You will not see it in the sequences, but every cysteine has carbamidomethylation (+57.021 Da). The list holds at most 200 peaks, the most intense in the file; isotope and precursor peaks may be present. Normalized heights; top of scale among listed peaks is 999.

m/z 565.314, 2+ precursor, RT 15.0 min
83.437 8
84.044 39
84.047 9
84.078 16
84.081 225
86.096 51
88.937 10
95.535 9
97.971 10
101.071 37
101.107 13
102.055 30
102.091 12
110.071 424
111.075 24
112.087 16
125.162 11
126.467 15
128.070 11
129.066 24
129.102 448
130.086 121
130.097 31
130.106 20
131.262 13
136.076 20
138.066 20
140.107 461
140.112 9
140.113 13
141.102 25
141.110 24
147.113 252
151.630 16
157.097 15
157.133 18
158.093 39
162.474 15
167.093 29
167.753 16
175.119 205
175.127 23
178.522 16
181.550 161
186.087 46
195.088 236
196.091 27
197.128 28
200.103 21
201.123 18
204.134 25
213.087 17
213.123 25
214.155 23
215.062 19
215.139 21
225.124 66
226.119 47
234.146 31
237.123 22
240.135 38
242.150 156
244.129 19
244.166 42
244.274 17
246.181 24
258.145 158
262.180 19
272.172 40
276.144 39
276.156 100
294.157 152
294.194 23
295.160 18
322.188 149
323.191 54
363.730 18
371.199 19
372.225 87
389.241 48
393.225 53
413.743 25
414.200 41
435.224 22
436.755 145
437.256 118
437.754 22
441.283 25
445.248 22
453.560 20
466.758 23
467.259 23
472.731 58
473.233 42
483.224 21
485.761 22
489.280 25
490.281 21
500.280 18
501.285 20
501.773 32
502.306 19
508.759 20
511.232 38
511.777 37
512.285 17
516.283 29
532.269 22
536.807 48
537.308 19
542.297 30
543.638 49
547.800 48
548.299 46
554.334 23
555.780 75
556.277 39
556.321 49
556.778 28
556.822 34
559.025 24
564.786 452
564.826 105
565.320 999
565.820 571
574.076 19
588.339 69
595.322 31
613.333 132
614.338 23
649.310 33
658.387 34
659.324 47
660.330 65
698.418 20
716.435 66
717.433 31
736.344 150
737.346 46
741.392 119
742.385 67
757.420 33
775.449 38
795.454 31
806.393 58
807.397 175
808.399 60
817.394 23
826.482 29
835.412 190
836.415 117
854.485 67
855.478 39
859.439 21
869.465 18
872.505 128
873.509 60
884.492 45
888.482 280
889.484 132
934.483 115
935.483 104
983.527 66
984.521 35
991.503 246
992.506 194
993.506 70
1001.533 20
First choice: QLEKNQLEK - firm
Chemical formula: C48H84N14O17 | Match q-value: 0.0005 | Organism: Homo sapiens | Order not shown by the fragments: K4-N5
Ion assignments:
  565.320 p²⁺
  565.820 p²⁺ iso1
  129.102 y1-H2O
  888.482 y7
  147.113 y1
  84.081 imm. K-NH3
  258.145 y2-H2O
  242.150 b2
  889.484 y7 iso1
  613.333 b5
  130.086 y1-NH3
  741.392 b6
  276.156 y2
  854.485 b7
  983.527 b8
  225.124 b2-NH3
  86.096 imm. L/I
  389.241 y3
  84.044 imm. E-H2O
  101.071 a1
  595.322 b5-H2O
  102.055 imm. E
  826.482 a7
  214.155 a2
  614.338 b5 iso1
  501.285 y8²⁺
  130.106 y1-H2O iso1
  371.199 b3
  101.107 imm. K

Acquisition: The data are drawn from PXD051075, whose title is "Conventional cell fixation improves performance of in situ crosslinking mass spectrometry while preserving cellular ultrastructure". Organisms in this study: Escherichia coli and Homo sapiens. Recorded for this sample: strain: A549; material: cells; treatment: 4% formaldehyde fixation; dose: 1 mM labeling reagent; time: 30 min labeling; medium: Ham's F-12K with 10% FBS. Proteolysis was carried out with trypsin. Setup: Orbitrap Eclipse, HCD.